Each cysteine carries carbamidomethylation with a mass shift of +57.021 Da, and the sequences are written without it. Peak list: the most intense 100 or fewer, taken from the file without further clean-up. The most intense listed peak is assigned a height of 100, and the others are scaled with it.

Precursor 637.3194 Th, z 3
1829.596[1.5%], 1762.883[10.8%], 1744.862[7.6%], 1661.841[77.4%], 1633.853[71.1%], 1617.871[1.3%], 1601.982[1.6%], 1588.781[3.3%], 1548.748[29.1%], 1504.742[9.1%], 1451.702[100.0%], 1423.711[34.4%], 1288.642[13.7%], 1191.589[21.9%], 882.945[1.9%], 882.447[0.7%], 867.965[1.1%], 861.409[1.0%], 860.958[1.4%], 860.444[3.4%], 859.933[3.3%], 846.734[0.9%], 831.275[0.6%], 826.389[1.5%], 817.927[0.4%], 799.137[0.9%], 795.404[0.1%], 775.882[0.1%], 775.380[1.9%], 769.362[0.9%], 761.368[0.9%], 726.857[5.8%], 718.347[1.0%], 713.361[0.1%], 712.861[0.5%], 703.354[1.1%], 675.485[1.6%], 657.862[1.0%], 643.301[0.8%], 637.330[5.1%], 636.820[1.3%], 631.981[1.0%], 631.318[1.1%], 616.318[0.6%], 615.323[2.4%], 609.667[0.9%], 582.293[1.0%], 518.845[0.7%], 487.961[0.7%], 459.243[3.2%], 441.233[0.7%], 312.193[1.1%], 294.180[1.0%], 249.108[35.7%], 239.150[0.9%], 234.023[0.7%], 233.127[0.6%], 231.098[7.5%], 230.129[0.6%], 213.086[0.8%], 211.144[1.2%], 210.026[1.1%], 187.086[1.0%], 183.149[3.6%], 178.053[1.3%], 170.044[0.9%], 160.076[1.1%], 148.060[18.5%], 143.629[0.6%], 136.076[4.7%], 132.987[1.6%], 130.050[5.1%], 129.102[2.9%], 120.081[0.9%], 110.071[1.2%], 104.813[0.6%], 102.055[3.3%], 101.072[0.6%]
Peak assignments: 1451.702 = b11; 1661.841 = b13; 1633.853 = a13; 249.108 = y2; 1423.711 = a11; 1548.748 = b12; 1191.589 = b9; 148.060 = y1; 1288.642 = b10; 1762.883 = b14; 1744.862 = b14-H2O; 231.098 = y2-H2O; 130.050 = y1-H2O; 136.076 = Y immonium; 183.149 = internal PI-CO; 102.055 = E immonium; 459.243 = y4; 615.323 = b5; 211.144 = internal PI; 631.318 = precursor-H2O³⁺; 312.193 = internal PIT; 294.180 = internal PIT-H2O; 239.150 = b2-NH3; 120.081 = F immonium; 213.086 = internal PD; 441.233 = y4-H2O; 101.072 = Q immonium
Ranking: {"VRFPDRQYEPYPITE": "99%"}
Modifications: none
Elemental formula: C88H128N22O26
Theoretical neutral mass: 1908.9370 Da
Explained intensity: 86%
Bond coverage: 7 of 14
Source protein: Secretogranin-1 (Chgb, P16014)
Protein's organism: Mus musculus
Neutral mass: 1908.936 Da
Order taken from the database: V1-D5, R6-E9

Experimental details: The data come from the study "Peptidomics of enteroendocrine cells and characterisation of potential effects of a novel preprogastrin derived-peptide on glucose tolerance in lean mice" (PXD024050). Biological source: Mus musculus. Sample preparation did not include digestion with a protease. Data acquired on Q Exactive.